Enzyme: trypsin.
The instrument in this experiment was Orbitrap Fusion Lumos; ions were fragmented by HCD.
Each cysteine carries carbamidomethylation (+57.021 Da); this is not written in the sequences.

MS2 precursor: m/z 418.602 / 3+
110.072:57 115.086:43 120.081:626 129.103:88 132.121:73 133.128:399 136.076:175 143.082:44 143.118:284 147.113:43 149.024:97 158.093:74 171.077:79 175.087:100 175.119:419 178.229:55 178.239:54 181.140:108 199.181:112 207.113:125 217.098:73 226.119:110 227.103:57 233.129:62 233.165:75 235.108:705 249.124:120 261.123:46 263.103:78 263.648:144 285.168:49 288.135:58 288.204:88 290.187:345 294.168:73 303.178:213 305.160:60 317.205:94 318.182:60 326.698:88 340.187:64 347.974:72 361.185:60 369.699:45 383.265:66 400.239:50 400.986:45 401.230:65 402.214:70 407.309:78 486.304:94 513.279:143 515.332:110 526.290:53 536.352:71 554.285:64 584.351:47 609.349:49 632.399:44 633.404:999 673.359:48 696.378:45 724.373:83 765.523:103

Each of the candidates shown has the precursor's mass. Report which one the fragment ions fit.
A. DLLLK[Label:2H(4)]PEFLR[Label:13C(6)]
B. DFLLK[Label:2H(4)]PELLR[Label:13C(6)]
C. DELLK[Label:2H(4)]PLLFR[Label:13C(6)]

B fits best. Matches among the b and y ions: 1 for A, 8 for B and 1 for C.

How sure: near certain
Peak annotations: 633.40 [y5], 235.11 [a2], 120.08 [immonium F], 181.14 [y1], 765.52 [y6], 317.21 [y5++], 263.10 [b2], 407.31 [y3], 536.35 [y4], 383.27 [y6++], 340.19 [int PEL]